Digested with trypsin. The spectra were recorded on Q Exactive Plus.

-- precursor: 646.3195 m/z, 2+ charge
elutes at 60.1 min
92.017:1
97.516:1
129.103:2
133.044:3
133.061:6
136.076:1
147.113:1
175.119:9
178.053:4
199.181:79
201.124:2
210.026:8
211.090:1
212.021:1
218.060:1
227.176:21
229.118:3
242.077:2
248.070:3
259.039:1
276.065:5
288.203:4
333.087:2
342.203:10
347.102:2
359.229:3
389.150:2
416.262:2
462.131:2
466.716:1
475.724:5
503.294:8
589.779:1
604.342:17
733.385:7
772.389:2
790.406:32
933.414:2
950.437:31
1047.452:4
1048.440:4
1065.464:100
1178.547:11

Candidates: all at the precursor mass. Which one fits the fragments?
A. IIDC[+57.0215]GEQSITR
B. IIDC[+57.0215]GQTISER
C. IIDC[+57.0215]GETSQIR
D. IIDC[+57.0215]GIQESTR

Answer: C, IIDC[+57.0215]GETSQIR.

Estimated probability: 99%
Annotation:
y9	1065.464
a2	199.181
y7	790.406
y8	950.437
b2	227.176
y5	604.342
y10	1178.547
b3	342.203
y1	175.119
y4	503.294
y6	733.385
internal-DC[+57.0215]	276.065
y8^2	475.724
y9-H2O	1047.452
y9-NH3	1048.440
y2	288.203
imm(C(cam))	133.044
internal-ID	229.118
internal-DC[+57.0215]-CO	248.070
y3	416.262
internal-DC[+57.0215]G	333.087
internal-IDC[+57.0215]	389.150
internal-C[+57.0215]GE	347.102
internal-DC[+57.0215]GE	462.131
internal-ID-CO	201.124
y7-H2O	772.389
y8-NH3	933.414
y10^2	589.779
internal-C[+57.0215]G	218.060
y8-H2O^2	466.716